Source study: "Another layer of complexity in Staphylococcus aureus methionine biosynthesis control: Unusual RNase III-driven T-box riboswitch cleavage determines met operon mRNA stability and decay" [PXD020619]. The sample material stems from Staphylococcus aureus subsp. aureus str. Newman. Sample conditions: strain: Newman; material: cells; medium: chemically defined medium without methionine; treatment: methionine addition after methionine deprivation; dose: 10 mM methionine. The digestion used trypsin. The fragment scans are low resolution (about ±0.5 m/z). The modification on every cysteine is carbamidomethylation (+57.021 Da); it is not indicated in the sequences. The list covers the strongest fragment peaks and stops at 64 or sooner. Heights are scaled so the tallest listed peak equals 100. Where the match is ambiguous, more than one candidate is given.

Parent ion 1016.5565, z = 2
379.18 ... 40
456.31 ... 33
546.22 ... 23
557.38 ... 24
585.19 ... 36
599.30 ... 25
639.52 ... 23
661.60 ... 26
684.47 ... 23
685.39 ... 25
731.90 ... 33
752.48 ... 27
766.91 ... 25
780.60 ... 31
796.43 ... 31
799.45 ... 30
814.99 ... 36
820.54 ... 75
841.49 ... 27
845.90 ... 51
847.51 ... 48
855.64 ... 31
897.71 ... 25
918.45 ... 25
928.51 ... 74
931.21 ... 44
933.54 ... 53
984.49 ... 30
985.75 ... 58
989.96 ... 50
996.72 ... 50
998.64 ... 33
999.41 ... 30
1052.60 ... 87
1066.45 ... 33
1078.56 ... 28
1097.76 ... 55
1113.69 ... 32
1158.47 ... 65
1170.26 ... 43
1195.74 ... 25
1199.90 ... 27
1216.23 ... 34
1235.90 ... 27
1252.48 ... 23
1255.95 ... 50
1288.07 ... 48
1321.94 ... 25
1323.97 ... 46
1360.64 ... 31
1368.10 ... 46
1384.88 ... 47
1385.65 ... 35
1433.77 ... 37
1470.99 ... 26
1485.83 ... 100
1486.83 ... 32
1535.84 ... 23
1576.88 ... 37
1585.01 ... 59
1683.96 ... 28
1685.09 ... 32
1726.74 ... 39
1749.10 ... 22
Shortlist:
1. K[Label:13C(6)15N(2)]VLVVTENEDVNVELSAR[Label:13C(6)15N(4)] (very strong)
PTMs: a heavy SILAC label on K1 and a heavy SILAC label on R18 | Theoretical neutral mass: 2031.0967 Da | Share of listed intensity explained: 20% | Backbone bonds with an ion: 8 of 17 | From protein: Large ribosomal subunit protein uL4 (rplD, A6QJ91) | Protein positions: 151-168 | Organism: Staphylococcus aureus | Precursor neutral mass: 2031.098 Da | Stretches of unproven order: K1-L3, N8-D10, V11-N12, V13-E14, L15-R18
Marked peaks: 456.31: y4, 684.47: y6, 897.71: y8, 1255.95: y11, 1384.88: y12, 1485.83: y13, 1486.83: y13 iso1, 1576.88: b14, 1585.01: y14, 1683.96: y15, 1685.09: y15 iso1, 1749.10: a16